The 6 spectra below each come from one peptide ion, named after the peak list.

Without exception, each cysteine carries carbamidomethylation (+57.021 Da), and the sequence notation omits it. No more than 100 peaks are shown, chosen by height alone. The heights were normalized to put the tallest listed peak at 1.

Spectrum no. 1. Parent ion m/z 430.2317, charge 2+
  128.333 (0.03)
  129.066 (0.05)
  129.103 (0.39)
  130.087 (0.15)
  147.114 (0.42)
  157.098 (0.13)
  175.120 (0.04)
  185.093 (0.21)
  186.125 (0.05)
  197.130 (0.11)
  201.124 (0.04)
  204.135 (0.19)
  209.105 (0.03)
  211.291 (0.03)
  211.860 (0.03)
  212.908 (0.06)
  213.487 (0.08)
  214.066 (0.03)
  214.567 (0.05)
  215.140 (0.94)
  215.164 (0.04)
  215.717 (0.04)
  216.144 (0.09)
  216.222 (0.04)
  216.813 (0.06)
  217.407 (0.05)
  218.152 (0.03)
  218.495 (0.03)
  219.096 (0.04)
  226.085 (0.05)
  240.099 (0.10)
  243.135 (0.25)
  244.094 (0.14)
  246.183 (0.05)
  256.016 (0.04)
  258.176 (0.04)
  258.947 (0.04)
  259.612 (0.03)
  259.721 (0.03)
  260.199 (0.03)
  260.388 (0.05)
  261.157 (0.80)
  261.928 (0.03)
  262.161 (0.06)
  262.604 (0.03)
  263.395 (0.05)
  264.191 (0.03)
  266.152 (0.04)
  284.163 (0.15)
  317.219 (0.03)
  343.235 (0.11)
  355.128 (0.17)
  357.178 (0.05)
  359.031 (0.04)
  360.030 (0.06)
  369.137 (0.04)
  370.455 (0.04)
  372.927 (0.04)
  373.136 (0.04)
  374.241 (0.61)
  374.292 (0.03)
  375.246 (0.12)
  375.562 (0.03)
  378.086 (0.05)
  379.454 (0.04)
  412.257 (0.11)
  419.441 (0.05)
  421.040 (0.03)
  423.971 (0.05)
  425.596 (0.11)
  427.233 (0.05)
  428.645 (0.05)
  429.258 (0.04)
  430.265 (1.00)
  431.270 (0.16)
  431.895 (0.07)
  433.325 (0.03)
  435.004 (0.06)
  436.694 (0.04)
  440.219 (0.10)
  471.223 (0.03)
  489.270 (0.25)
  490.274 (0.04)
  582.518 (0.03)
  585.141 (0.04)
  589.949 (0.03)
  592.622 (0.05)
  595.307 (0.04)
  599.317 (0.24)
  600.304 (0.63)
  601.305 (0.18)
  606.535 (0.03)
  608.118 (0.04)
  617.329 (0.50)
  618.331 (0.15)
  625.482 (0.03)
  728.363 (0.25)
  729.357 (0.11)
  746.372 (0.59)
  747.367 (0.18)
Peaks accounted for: 147.11 = y1 +K | 204.14 = y2 +G | 261.16 = y3 +G | 374.24 = y4 +I | 489.27 = y5 +D | 617.33 = y6 +Q | 746.37 = y7 +E | 243.14 = b2 +LE | 129.10 = y1-H2O | 130.09 = y1-NH3 | 186.13 = y2-H2O | 599.32 = y6-H2O | 600.30 = y6-NH3 | 728.36 = y7-H2O | 215.14 = a2 | 244.09 = internal QD | 355.13 = internal EQD-H2O | 357.18 = internal QDI | 373.14 = internal EQD | 216.14 = a2 13C | 262.16 = y3 13C | 375.25 = y4 13C | 490.27 = y5 13C | 601.31 = y6-NH3 13C | 618.33 = y6 13C
Likeliest peptide: LEQDIGGK
Confidence in the match: almost certain, 99%
Monoisotopic mass: 858.4447 Da | Precursor error: +4.8 ppm | Matched intensity: 59% | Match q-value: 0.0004 | Stretches of unproven order: none

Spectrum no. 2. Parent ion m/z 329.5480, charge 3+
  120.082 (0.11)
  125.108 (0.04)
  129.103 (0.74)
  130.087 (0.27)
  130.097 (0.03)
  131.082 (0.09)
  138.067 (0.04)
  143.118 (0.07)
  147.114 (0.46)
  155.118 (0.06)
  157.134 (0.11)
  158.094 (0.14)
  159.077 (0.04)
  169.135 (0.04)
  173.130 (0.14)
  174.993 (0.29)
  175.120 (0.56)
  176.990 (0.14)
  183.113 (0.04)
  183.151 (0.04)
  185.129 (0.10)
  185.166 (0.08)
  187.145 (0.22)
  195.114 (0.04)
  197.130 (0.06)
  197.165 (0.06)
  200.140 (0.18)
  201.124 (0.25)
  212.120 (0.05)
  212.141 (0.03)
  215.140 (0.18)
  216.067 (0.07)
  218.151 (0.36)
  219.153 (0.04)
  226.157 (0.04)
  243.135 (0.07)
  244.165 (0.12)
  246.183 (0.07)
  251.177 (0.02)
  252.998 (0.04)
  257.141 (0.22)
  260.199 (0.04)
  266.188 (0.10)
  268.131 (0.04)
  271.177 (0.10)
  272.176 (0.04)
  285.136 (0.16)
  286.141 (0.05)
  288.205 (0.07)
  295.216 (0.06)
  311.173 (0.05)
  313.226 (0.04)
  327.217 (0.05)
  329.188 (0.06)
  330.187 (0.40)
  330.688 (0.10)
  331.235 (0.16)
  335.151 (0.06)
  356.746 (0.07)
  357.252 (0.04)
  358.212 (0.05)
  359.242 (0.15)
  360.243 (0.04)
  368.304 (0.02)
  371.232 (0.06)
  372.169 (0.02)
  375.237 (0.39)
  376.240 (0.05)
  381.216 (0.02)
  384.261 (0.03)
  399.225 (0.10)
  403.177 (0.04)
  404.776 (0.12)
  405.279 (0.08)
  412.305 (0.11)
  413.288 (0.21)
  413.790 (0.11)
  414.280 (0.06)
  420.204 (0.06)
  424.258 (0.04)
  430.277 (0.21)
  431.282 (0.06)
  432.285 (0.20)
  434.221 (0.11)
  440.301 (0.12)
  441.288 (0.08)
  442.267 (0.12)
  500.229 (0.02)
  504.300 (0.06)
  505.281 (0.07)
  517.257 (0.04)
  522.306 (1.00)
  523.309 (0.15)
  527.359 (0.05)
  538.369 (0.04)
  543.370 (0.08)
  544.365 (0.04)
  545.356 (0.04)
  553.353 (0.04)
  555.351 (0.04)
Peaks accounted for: 147.11 = y1 +K | 218.15 = y2 +A | 331.24 = y3 +L | 432.29 = y4 +T | 200.14 = b2 +AK | 313.23 = b3 +I | 442.27 = b4 +E | 555.35 = b5 +I | 129.10 = y1-H2O | 130.09 = y1-NH3 | 201.12 = y2-NH3 | 527.36 = y5-H2O | 183.11 = b2-NH3 | 295.22 = b3-H2O | 424.26 = b4-H2O | 371.23 = internal KIE | 219.15 = y2 13C
Likeliest peptide: AKIEITLAK
Confidence in the match: almost certain, 99%
Monoisotopic mass: 985.6172 Da | Precursor error: +5.0 ppm | Matched intensity: 26% | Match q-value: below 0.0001 | From protein: Alba DNA/RNA-binding protein (IRP5, Q9LP53) | Stretches of unproven order: A1-K2

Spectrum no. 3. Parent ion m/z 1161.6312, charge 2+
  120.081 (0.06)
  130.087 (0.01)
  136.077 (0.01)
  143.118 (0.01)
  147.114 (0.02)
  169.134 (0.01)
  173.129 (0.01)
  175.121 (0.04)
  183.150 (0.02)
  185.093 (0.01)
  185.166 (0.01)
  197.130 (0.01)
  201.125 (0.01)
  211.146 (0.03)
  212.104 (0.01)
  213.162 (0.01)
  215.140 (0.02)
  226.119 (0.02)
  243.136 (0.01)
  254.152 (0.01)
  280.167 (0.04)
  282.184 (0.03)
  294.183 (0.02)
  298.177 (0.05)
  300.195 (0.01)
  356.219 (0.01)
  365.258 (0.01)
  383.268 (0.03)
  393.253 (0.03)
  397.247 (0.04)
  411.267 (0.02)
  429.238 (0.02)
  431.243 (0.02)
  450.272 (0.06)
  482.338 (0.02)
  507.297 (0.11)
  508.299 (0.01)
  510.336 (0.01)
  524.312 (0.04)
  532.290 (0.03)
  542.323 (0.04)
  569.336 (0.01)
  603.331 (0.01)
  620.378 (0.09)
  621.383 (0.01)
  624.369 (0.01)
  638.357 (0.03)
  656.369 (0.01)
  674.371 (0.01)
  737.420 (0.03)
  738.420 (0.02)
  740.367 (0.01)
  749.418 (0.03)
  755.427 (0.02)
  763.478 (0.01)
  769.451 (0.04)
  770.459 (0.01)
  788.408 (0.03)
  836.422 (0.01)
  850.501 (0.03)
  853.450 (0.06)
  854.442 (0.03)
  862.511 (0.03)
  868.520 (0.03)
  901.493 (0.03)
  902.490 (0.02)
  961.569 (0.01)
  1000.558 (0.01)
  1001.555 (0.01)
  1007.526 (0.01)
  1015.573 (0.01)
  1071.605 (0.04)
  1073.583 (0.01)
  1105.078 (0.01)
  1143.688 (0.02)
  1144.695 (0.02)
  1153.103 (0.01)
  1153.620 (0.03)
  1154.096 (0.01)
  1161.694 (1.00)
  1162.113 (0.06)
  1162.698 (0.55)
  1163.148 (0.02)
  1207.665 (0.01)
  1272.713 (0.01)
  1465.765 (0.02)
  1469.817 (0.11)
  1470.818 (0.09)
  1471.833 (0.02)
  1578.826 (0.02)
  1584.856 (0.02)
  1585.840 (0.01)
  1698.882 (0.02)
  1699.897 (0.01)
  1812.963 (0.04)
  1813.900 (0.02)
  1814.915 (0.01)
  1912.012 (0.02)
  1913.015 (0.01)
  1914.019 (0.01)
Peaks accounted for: 147.11 = y1 +K | 294.18 = y2 +F | 431.24 = y3 +H | 532.29 = y4 +T | 603.33 = y5 +A | 674.37 = y6 +A | 788.41 = y7 +N | 901.49 = y8 +L | 1000.56 = y9 +V | 1071.61 = y10 +A | 1469.82 = y14 | 1584.86 = y15 +D | 1698.88 = y16 +N | 1812.96 = y17 +N | 1912.01 = y18 +V | 1105.08 = y21++ +PSI | 211.15 = b2 +LP | 298.18 = b3 +S | 411.27 = b4 +I | 510.34 = b5 +V | 624.37 = b6 +N | 853.45 = b8 +ND | 130.09 = y1-NH3 | 280.17 = b3-H2O | 393.25 = b4-H2O | 836.42 = b8-NH3 | 183.15 = a2 | 383.27 = a4 | 482.34 = a5 | 1153.10 = precursor-NH3++ | 282.18 = internal SIV-H2O | 300.20 = internal SIV | 397.25 = internal PSIV | 569.34 = internal PTSLAV | 120.08 = F immonium | 902.49 = y8 13C | 1001.56 = y9 13C | 1470.82 = y14 13C | 1471.83 = y14 13C2 | 1699.90 = y16 13C | 1913.02 = y18 13C | 1914.02 = y18 13C2
Likeliest peptide: LPSIVNNDPTSLAVLNAATHFK
Confidence in the match: almost certain, 99%
Monoisotopic mass: 2321.2379 Da | Precursor error: +4.3 ppm | Matched intensity: 29% | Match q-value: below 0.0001 | Stretches of unproven order: P9-L12

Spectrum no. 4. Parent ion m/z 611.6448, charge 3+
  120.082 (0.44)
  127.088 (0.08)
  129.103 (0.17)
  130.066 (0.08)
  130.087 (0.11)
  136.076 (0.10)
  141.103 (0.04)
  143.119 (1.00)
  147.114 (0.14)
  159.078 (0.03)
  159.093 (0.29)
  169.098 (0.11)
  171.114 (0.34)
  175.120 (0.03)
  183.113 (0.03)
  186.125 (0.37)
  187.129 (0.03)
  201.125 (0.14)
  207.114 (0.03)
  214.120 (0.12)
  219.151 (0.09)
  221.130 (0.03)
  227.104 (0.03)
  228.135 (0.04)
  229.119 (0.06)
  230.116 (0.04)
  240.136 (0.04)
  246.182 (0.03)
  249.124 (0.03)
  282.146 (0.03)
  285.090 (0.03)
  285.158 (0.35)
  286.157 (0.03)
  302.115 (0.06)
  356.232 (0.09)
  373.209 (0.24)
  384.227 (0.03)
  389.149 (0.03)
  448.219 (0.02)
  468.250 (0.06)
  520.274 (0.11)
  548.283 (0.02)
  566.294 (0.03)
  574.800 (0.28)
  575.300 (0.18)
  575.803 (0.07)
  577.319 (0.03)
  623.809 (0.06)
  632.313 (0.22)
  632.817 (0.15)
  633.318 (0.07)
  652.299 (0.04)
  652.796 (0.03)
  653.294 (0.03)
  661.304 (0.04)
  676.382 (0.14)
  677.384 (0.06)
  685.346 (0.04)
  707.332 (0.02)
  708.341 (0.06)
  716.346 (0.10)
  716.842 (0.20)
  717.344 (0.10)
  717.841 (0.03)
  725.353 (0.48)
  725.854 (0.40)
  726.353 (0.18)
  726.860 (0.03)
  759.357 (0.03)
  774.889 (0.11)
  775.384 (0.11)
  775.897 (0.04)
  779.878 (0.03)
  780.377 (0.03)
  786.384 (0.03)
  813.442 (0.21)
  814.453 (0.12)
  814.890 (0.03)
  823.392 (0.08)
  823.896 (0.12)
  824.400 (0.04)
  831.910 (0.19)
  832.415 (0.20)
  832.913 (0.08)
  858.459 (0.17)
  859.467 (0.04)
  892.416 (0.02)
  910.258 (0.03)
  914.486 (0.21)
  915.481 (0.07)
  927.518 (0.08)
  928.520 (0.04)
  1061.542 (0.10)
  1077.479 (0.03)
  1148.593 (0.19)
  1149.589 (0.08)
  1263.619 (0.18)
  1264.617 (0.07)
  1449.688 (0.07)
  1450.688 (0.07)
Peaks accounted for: 147.11 = y1 +K | 373.21 = y3 +PE | 676.38 = y5 +RF | 813.44 = y6 +H | 914.49 = y7 +T | 1148.59 = y9 +SF | 574.80 = y9++ | 1263.62 = y10 +D | 632.31 = y10++ | 1449.69 = y11 +W | 725.35 = y11++ | 774.89 = y12++ +V | 831.91 = y13++ +N | 171.11 = b2 +GL | 285.16 = b3 +N | 384.23 = b4 +V | 129.10 = y1-H2O | 130.09 = y1-NH3 | 716.35 = y11-H2O++ | 716.84 = y11-NH3++ | 823.39 = y13-NH3++ | 143.12 = a2 | 356.23 = a4 | 186.13 = internal NV-CO | 214.12 = internal NV | 221.13 = internal FT-CO | 227.10 = internal PE | 228.14 = internal LN | 249.12 = internal FT | 286.16 = internal VW | 302.12 = internal WD | 389.15 = internal WDS | 120.08 = F immonium | 159.09 = W immonium | 187.13 = internal NV-CO 13C | 575.30 = y9++ 13C | 575.80 = y9++ 13C2 | 632.82 = y10++ 13C | 633.32 = y10++ 13C2 | 677.38 = y5 13C | 717.34 = y11-NH3++ 13C | 717.84 = y11-NH3++ 13C2 | 725.85 = y11++ 13C | 726.35 = y11++ 13C2 | 726.86 = y11++ 13C3 | 775.38 = y12++ 13C | 823.90 = y13-NH3++ 13C | 824.40 = y13-NH3++ 13C2 | 832.42 = y13++ 13C | 832.91 = y13++ 13C2 | 1149.59 = y9 13C | 1264.62 = y10 13C | 1450.69 = y11 13C
Likeliest peptide: GLNVWDSFTHRFPEK
Confidence in the match: almost certain, 99%
Monoisotopic mass: 1831.9006 Da | Precursor error: +6.5 ppm | Matched intensity: 78% | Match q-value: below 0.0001 | Stretches of unproven order: G1-L2, S7-F8, R11-F12, P13-E14

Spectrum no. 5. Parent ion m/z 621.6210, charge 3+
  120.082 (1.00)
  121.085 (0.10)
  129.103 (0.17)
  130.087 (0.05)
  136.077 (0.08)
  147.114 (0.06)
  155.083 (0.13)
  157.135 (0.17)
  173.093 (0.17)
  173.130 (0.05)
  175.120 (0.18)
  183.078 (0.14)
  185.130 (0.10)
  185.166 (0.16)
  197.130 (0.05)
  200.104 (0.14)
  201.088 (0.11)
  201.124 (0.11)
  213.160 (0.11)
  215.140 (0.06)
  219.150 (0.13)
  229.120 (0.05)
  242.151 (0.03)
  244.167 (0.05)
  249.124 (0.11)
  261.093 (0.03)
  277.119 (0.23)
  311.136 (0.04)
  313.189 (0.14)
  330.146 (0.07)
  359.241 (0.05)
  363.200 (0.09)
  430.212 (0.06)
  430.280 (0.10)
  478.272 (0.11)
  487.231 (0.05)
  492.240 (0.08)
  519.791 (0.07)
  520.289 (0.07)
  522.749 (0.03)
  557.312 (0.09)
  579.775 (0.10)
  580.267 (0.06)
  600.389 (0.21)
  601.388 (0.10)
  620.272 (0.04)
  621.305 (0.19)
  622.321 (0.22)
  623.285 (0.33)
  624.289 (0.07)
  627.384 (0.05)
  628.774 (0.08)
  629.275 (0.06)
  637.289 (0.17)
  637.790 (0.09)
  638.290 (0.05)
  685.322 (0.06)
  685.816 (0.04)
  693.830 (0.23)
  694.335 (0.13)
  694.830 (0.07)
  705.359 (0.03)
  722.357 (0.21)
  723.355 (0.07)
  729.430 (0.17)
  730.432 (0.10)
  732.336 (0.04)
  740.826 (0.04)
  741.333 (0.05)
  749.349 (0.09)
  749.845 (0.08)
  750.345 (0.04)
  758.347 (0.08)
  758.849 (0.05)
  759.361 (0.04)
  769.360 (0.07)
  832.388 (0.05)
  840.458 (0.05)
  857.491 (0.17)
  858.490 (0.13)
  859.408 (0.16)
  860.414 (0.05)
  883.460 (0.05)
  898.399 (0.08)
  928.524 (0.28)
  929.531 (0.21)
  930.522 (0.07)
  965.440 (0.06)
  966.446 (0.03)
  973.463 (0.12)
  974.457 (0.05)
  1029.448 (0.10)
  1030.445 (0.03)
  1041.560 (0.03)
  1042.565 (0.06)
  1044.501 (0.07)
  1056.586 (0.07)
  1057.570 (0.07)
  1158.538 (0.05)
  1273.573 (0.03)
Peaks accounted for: 175.12 = y1 +R | 363.20 = y3 +ST | 492.24 = y4 +E | 623.29 = y5 +M | 722.36 = y6 +V | 859.41 = y7 +H | 430.21 = y7++ | 973.46 = y8 +N | 487.23 = y8++ | 1044.50 = y9 +A | 522.75 = y9++ | 1158.54 = y10 +N | 579.78 = y10++ | 1273.57 = y11 +D | 637.29 = y11++ | 693.83 = y12++ +L | 758.35 = y13++ +E | 201.09 = b2 +EA | 628.77 = y11-NH3++ | 685.32 = y12-NH3++ | 749.35 = y13-H2O++ | 183.08 = b2-H2O | 330.15 = b3-H2O | 173.09 = a2 | 201.12 = internal LD-CO | 229.12 = internal LD | 249.12 = internal FE-CO | 261.09 = internal ME | 277.12 = internal FE | 120.08 = F immonium | 121.09 = F immonium 13C | 624.29 = y5 13C | 629.28 = y11-NH3++ 13C | 637.79 = y11++ 13C | 638.29 = y11++ 13C2 | 694.34 = y12++ 13C | 723.36 = y6 13C | 749.85 = y13-H2O++ 13C | 750.35 = y13-H2O++ 13C2 | 758.85 = y13++ 13C | 860.41 = y7 13C
Likeliest peptide: EAFELDNANHVMESTR
Confidence in the match: almost certain, 99%
Monoisotopic mass: 1861.8265 Da | Precursor error: +7.9 ppm | Matched intensity: 49% | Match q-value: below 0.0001 | Stretches of unproven order: E1-A2, S14-T15

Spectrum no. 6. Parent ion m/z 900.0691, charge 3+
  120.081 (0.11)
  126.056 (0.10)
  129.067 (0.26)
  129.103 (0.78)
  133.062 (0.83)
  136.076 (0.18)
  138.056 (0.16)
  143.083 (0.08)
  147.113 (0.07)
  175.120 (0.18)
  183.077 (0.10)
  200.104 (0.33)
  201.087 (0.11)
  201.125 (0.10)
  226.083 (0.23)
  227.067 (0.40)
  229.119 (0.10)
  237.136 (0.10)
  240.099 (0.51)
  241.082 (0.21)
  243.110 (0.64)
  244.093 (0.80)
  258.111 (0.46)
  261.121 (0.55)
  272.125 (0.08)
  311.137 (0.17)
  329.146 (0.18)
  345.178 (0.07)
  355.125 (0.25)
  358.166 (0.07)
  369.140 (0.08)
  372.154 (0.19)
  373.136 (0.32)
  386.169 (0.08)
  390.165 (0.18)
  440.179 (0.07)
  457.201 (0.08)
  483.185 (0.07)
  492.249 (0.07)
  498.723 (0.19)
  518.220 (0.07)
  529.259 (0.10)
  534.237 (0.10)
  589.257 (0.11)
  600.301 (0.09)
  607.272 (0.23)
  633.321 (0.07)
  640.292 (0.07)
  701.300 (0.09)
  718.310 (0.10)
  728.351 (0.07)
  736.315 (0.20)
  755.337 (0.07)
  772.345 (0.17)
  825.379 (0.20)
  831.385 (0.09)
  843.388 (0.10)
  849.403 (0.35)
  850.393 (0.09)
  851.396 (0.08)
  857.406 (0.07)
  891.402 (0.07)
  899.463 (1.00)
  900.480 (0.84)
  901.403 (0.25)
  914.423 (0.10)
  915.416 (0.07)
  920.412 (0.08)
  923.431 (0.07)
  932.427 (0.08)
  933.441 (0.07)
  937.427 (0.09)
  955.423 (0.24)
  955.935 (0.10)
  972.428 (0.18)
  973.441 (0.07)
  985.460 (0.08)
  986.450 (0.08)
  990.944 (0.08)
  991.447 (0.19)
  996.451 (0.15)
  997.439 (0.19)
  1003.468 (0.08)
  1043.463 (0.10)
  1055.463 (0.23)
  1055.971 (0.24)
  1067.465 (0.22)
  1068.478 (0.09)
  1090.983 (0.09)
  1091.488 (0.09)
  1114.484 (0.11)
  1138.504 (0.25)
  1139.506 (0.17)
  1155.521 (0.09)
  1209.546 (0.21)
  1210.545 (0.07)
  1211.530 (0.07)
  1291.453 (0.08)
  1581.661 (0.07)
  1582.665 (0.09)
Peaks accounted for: 133.06 = y1 +N | 261.12 = y2 +Q | 390.17 = y3 +E | 518.22 = y4 +Q | 589.26 = y5 +A | 718.31 = y6 +E | 345.18 = b3 +SEK | 492.25 = b4 +F | 607.27 = b5 +D | 736.32 = b6 +E | 849.40 = b7 +L | 996.45 = b8 +M[Oxidation] | 498.72 = b8++ | 1067.47 = b9 +A | 534.24 = b9++ | 1138.50 = b10 +A | 1209.55 = b11 +A | 1581.66 = b14 +NEE | 955.42 = b17++ +KEA | 990.94 = b18++ +A | 1055.46 = b19++ +E | 1090.98 = b20++ +A | 243.11 = y2-H2O | 244.09 = y2-NH3 | 372.15 = y3-H2O | 373.14 = y3-NH3 | 831.39 = b7-H2O | 1003.47 = b9-CH4SO | 272.13 = internal EAA | 311.14 = internal EAQ-H2O | 329.15 = internal EAQ | 386.17 = internal QEQ | 457.20 = internal AQEQ | 120.08 = F immonium | 1055.97 = b19++ 13C | 1091.49 = b20++ 13C | 1139.51 = b10 13C | 1210.55 = b11 13C | 1582.67 = b14 13C
Likeliest peptide: SEKFDELM[Oxidation]AAANEEKEAAEAQEQN
Confidence in the match: almost certain, 99%
Monoisotopic mass: 2697.1712 Da | Precursor error: +5.3 ppm | Matched intensity: 44% | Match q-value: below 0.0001 | From protein: Alba DNA/RNA-binding protein (IRP5, Q9LP53) | Stretches of unproven order: S1-K3, N12-E14, K15-A17

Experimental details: Source species: Arabidopsis thaliana. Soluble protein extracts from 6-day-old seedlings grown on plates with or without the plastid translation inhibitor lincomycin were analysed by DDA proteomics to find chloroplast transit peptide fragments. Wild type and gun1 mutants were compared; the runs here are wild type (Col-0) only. Enzyme: trypsin. MS used: Q Exactive.